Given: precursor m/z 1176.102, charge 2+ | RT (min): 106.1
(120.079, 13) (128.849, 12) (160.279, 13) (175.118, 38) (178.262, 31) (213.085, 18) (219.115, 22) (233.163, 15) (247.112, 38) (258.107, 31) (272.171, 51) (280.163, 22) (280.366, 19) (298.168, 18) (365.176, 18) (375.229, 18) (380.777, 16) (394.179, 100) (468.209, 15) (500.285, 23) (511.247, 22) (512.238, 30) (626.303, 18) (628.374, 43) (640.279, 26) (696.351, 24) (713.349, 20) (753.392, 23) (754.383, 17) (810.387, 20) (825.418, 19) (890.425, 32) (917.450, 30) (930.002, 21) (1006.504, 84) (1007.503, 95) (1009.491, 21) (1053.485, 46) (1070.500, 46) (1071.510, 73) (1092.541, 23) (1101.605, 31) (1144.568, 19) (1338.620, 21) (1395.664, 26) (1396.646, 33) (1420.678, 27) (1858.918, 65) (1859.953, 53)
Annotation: y1 at 175.118; y4 at 500.285; y5 at 628.374; y10 at 1101.605; y17 at 1858.918; b2 at 247.112; b3 at 394.179; b17-H2O²⁺ at 917.450; a2 at 219.115; immonium F at 120.079
Call: M[Oxidation]VFVPDILFGDAISSDKPIDR, probability 0.75

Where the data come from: Recorded for this sample: organism: Saccharomyces cerevisiae. Protease for the digest: trypsin. Peptides were fragmented with HCD.